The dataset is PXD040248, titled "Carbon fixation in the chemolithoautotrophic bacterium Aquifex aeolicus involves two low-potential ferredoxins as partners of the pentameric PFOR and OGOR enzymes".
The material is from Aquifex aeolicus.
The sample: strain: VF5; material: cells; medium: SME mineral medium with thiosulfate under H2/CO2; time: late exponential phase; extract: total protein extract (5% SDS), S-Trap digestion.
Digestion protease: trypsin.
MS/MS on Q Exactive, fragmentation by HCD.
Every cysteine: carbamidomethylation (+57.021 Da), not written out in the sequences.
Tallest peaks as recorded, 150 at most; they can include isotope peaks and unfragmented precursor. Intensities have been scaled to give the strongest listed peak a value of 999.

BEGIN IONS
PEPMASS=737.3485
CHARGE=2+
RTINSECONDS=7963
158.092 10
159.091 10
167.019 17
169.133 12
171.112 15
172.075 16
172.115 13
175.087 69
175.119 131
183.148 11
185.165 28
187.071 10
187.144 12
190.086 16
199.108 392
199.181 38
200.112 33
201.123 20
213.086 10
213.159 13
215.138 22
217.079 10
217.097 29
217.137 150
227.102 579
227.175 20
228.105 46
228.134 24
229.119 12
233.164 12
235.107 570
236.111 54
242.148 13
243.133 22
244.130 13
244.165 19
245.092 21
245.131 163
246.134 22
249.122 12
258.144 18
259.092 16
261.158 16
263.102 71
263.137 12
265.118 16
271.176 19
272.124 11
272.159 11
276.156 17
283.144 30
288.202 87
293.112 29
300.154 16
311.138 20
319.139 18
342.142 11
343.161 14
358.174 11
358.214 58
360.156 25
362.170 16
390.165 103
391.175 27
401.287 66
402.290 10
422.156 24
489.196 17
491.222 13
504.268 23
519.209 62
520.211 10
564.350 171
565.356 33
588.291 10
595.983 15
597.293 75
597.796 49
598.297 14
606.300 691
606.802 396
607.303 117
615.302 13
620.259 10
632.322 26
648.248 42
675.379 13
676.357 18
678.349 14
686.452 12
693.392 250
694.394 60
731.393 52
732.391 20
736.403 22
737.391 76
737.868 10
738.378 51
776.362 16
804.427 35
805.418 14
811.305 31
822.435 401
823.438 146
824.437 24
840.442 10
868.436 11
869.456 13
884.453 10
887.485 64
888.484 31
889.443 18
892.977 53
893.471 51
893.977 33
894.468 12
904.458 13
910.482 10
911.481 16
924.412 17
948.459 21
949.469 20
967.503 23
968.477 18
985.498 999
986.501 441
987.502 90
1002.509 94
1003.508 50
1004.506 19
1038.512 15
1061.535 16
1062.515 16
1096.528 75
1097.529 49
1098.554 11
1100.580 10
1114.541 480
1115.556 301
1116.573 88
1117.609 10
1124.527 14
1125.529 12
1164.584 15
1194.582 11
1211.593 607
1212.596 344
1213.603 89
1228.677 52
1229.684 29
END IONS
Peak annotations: 175.119 (y(1) +R) | 288.202 (y(2) +L) | 401.287 (y(3) +I) | 564.350 (y(4) +Y) | 693.392 (y(5) +E) | 822.435 (y(6) +E) | 985.498 (y(7) +Y) | 1114.541 (y(8) +E) | 1211.593 (y(9) +P) | 606.300 (y(9)^2+) | 263.102 (b(2) +DF) | 360.156 (b(3) +P) | 489.196 (b(4) +E) | 158.092 (y(1)-17) | 271.176 (y(2)-17) | 675.379 (y(5)-18) | 804.427 (y(6)-18) | 968.477 (y(7)-17) | 1096.528 (y(8)-18) | 597.293 (y(9)-18^2+) | 245.092 (b(2)-18) | 342.142 (b(3)-18) | 235.107 (a(2)) | 199.108 (int. PE-28) | 199.181 (int. IL-28) | 227.102 (int. PE) | 227.175 (int. IL) | 259.092 (int. EE) | 265.118 (int. EY-28) | 293.112 (int. EY) | 390.165 (int. PEY) | 422.156 (int. EYE) | 519.209 (int. PEYE) | 648.248 (int. PEYEE) | 200.112 (int. PE-28 isotope) | 228.105 (int. PE isotope) | 236.111 (a(2) isotope) | 402.290 (y(3) isotope) | 520.211 (int. PEYE isotope) | 565.356 (y(4) isotope) | 597.796 (y(9)-18^2+ isotope) | 598.297 (y(9)-18^2+ 2nd isotope) | 606.802 (y(9)^2+ isotope) | 607.303 (y(9)^2+ 2nd isotope) | 694.394 (y(5) isotope) | 823.438 (y(6) isotope) | 824.437 (y(6) 2nd isotope) | 986.501 (y(7) isotope) | 987.502 (y(7) 2nd isotope) | 1097.529 (y(8)-18 isotope) | 1212.596 (y(9) isotope) | 1213.603 (y(9) 2nd isotope)
Proposed peptides: {"DFPEYEEYILR": 0.99}
Mods: none; Monoisotopic mass: 1472.6824 Da; Precursor mass error: +0.1 ppm; Cleavages seen: 9 of 10; Protein: Alcohol dehydrogenase (adh2, O67285); Protein's organism: Aquifex aeolicus; Residues the ladder does not order: D1-F2
Likely also present: MLILDGVVQLDEK/2 at m/z 736.90, with 245.131 (b(2)) | 276.156 (y(2)) | 358.214 (b(3)) | 504.268 (y(4)) | 632.322 (y(5)) | 731.393 (y(6)) | 887.485 (y(8)) | 1002.509 (y(9)) | 1228.677 (y(11))